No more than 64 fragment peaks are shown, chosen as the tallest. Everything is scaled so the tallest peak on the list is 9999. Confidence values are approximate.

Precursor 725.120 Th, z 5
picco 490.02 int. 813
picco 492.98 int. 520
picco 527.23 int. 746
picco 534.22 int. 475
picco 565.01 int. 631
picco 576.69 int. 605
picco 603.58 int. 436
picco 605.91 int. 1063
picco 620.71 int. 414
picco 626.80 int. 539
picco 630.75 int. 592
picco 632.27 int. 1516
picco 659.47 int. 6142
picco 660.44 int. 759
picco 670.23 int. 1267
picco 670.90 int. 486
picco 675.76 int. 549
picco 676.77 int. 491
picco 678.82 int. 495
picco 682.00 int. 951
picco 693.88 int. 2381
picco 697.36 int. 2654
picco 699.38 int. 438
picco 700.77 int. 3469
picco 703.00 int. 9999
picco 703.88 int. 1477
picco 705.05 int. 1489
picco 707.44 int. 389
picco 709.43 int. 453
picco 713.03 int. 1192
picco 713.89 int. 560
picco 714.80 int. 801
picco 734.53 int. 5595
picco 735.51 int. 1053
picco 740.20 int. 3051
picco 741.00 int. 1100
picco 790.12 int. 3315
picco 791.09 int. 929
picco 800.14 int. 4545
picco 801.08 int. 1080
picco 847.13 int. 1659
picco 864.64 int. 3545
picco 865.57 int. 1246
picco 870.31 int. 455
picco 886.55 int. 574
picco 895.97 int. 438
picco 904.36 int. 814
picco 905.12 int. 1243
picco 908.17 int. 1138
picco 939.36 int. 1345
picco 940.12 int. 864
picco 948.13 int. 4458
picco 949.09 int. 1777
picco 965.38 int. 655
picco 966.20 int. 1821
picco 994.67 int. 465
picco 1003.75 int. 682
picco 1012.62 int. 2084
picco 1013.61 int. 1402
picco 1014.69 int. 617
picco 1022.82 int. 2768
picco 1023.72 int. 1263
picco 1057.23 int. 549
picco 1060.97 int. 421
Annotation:
| m/z | ion |
|---|---|
| 605.91 | b11++ or b16+++ |
| 659.47 | y12++ |
| 703.00 | y13++ |
| 734.53 | b13++ |
| 740.20 | b19+++ |
| 790.12 | y14++ |
| 800.14 | b14++ |
| 847.13 | y15++ |
| 864.64 | b15++ |
| 904.36 | y16++ |
| 908.17 | b16++ |
| 948.13 | y17++ |
| 1012.62 | y18++ |
| 1022.82 | b18++ |
Plausible peptides: {"KIALESEGRPEEQMESDNC(+71.04)SGGDDDWTHLSSK": 0.35}
Observed mass: 3620.564 Da

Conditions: Source species: Homo sapiens. Sample conditions: strain: HEK293T; material: cells; genotype: Flag-p62 with kinase-dead Lck K273R overexpression; treatment: pervanadate; time: 24 h transfection, 20 min pervanadate; extract: anti-Flag immunoprecipitate, in-gel tryptic digest. Protease used: trypsin. How were the spectra acquired? On LTQ Orbitrap Elite, using CID. The fragment scans are low resolution (about ±0.5 m/z).